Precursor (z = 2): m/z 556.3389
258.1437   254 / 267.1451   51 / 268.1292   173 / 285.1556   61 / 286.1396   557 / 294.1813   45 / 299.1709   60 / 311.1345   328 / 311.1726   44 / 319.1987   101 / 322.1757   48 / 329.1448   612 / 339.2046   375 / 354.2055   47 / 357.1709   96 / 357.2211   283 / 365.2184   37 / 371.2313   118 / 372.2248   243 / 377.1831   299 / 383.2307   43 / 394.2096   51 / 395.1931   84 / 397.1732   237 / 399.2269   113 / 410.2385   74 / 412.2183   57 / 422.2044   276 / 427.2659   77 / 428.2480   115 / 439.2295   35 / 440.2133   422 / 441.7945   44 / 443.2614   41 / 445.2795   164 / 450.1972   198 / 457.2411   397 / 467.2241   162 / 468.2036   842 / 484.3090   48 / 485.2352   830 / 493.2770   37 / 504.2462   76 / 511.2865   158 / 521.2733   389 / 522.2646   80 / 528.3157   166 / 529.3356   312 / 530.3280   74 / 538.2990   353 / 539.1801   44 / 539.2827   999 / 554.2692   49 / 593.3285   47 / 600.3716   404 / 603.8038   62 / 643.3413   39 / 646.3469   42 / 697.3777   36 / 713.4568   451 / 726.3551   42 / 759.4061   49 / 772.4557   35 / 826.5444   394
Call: N(deam)GILLAPITAK - very likely, 95%
Elemental formula: C51H90N12O15
Monoisotopic mass: 1110.6649 Da
Precursor mass error: -1.5 ppm
Order taken from the database: N1-I3, P7-I8, T9-K11
Labelled peaks:
* 319.1987 = y3 +TAK
* 529.3356 = y5 +PI
* 600.3716 = y6 +A
* 713.4568 = y7 +L
* 826.5444 = y8 +L
* 286.1396 = b3 +N(deam)GI
* 399.2269 = b4 +L
* 268.1292 = b3-H2O
* 258.1437 = a3
* 371.2313 = a4
* 383.2307 = APIT internal

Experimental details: The sample was taken from Myxococcus xanthus. Recorded for this sample: material: cells; treatment: biotin 100 µM and cephalexin 35 µg/ml; time: 4 h; medium: 1% CTT liquid medium; extract: streptavidin enrichment of biotinylated proteins, on-bead tryptic digest. The enzyme used for digestion was trypsin. Acquisition: HCD on Orbitrap Exploris 480.